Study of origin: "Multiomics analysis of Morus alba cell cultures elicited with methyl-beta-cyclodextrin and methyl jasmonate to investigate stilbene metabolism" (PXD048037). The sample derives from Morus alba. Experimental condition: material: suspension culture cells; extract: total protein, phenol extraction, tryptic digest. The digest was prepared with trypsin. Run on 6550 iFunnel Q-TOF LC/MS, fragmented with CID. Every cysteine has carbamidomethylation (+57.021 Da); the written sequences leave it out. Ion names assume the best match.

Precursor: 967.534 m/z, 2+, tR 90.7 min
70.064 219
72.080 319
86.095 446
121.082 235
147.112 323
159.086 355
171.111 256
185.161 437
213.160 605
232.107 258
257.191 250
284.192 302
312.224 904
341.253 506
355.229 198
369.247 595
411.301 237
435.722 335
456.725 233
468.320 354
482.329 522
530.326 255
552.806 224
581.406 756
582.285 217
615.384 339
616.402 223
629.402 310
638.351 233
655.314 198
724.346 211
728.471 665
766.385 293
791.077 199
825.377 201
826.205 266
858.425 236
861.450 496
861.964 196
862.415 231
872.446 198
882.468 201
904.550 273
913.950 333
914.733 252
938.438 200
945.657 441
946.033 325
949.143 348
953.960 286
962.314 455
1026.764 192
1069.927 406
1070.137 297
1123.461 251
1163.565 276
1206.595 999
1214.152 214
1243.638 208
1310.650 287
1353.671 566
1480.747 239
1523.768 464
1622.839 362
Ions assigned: 147.112 y1+ +K, 825.377 y7+, 938.438 y8+ +L, 1206.595 y10+ +PK(+43.01), 1353.671 y11+ +F, 1523.768 y13+ +GI, 1622.839 y14+ +V, 861.450 y15++ +V, 213.160 b2+ +IV, 312.224 b3+ +V, 411.301 b4+ +V, 468.320 b5+ +G, 581.406 b6+ +I, 728.471 b7+ +F, 369.247 int(VVGI), 70.064 imm. P, 72.080 imm. V, 86.095 imm. L/I
Top hit: IVVVGIFPK(+43.01)LSGEEFEK
Estimated confidence: 80%